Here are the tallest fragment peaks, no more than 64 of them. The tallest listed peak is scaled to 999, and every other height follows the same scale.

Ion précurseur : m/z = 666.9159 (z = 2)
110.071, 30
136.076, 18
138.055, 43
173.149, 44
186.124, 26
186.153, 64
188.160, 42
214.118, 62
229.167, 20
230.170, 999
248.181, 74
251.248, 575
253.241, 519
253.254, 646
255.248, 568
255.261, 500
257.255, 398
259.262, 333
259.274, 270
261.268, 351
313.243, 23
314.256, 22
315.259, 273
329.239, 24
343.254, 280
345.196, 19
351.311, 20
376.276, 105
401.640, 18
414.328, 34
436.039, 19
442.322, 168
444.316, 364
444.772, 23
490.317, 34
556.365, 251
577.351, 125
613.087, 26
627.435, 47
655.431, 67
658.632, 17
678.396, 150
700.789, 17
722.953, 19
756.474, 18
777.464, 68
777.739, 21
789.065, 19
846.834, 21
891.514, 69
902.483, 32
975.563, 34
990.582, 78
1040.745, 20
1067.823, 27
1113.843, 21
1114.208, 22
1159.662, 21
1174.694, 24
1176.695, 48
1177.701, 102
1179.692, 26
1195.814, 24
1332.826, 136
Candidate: (+229.16)-IVNVTSNK(+229.16) [50%]; (+229.16)-LVNVTSNK(+229.16) [50%]
Measured neutral mass: 1331.817 Da
Marked peaks under the best match: 376.276 = y_1 +K(+229.16), 490.317 = y_2 +N, 577.351 = y_3 +S, 678.396 = y_4 +T, 777.464 = y_5 +V, 891.514 = y_6 +N, 990.582 = y_7 +V, 343.254 = b_1 +(+229.16)-I, 442.322 = b_2 +V, 556.365 = b_3 +N, 655.431 = b_4 +V, 756.474 = b_5 +T, 315.259 = a_1, 414.328 = a_2, 627.435 = a_4, 1332.826 = prec, 230.170 = intact tag

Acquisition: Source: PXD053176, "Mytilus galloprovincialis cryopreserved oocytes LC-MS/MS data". The sample was prepared from Mytilus galloprovincialis. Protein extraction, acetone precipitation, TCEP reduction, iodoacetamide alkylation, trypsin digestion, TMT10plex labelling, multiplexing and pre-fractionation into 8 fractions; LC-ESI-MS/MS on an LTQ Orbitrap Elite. The protease here was trypsin. The peptides were measured on LTQ Orbitrap Elite.